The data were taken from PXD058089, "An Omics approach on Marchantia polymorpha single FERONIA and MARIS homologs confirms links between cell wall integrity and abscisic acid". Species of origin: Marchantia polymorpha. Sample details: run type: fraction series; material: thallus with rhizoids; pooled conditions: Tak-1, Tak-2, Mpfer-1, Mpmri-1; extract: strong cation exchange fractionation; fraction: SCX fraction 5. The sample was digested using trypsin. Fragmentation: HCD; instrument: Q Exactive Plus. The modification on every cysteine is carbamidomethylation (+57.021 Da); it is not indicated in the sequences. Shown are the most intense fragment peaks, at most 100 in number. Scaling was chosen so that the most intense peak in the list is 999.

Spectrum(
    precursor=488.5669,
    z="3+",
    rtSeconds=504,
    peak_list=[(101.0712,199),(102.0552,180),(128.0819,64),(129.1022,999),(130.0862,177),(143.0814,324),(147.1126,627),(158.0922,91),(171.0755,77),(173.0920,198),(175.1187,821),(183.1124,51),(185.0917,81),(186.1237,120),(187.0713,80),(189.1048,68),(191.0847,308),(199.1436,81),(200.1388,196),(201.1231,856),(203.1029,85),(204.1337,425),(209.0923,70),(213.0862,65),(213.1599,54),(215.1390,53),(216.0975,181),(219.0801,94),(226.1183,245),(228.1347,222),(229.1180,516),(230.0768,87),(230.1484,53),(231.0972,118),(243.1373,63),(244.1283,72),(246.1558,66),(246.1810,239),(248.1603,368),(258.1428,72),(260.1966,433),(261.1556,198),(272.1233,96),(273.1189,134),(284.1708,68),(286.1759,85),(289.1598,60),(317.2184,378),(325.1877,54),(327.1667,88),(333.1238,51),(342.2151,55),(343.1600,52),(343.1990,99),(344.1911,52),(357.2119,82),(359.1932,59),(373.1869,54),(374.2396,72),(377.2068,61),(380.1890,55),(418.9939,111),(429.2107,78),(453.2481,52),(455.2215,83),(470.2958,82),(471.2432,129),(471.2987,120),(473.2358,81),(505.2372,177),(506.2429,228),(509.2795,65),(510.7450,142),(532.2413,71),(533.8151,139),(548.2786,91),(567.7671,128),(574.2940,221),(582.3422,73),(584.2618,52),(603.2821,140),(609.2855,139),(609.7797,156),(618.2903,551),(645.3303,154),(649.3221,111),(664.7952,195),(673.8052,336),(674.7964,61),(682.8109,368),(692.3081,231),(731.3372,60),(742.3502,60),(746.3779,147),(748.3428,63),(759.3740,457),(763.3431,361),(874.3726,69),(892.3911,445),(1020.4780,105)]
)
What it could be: {"VETNKEAGEEETK": "99%"}
PTMs: none
Elemental formula: C59H98N16O27
Intensity explained: 42%
Bond coverage: 11 of 12
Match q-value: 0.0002
Precursor neutral mass: 1462.679 Da
Residues the ladder does not order: G8-E9
Ion assignments: Imm-E at 102.0552, y1-H2O at 129.1022, y1-NH3 at 130.0862, y1 at 147.1126, y3++ at 189.1048, a2 at 201.1231, b2 at 229.1180, y2-H2O at 230.1484, y2 at 248.1603, int. TNK at 344.1911, y3-H2O at 359.1932, y3 at 377.2068, int. ETNK at 473.2358, y4 at 506.2429, y9++ at 510.7450, y10++ at 567.7671, y11-H2O++ at 609.2855, y11-NH3++ at 609.7797, y11++ at 618.2903, y12-H2O++ at 673.8052, y12++ at 682.8109, y6 at 692.3081, y7 at 763.3431, y8-H2O at 874.3726, y8 at 892.3911, y9 at 1020.4780